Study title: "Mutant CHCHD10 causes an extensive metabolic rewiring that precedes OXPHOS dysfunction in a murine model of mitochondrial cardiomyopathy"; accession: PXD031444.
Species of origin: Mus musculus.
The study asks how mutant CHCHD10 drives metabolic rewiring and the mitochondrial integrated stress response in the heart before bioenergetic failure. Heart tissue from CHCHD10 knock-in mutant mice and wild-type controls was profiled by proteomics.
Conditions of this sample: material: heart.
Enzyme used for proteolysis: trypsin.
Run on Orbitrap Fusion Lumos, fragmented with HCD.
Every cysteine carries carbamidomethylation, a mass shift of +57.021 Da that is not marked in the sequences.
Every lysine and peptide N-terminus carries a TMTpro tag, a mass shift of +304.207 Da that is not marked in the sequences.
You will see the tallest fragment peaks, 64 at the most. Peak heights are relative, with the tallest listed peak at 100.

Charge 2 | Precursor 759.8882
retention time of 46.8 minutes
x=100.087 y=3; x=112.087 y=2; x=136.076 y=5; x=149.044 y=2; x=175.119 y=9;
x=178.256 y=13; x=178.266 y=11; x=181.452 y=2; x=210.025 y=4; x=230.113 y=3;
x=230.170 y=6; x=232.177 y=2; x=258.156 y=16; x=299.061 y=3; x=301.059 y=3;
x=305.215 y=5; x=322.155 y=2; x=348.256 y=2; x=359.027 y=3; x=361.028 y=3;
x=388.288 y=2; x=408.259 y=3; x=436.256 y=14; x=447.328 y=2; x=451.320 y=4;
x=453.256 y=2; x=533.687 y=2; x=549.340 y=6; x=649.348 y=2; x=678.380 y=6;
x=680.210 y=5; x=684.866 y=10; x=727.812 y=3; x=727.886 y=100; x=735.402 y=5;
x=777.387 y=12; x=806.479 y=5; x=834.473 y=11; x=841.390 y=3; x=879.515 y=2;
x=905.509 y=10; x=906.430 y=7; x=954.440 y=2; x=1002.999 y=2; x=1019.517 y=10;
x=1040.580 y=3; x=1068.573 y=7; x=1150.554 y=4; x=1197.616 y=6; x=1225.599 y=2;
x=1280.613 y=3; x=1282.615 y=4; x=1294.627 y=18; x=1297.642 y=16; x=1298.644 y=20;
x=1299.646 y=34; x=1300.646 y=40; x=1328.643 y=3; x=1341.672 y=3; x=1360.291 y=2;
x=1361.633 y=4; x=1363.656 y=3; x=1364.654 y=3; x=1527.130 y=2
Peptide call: MIEGVAYEM[Oxidation]R (high)
PTMs: oxidation on M9
Monoisotopic mass: 1517.7543 Da
Precursor error: +5.0 ppm
Share of listed intensity explained: 49%
Neutral mass: 1517.762 Da
Stretches of unproven order: none
Interpreted peaks: R-NH3 immonium 112.087, Y immonium 136.076, y1 175.119, y2-CH4SO 258.156, whole tag 305.215, y2 322.155, a1 408.259, b1 436.256, b2 549.340, b3 678.380, prec-CH4SO++ 727.886, b4 735.402, y7-CH4SO 777.387, a5 806.479, b5 834.473, y7 841.390, b6 905.509, y8-CH4SO 906.430, y9-CH4SO 1019.517, a7 1040.580, b7 1068.573, b8 1197.616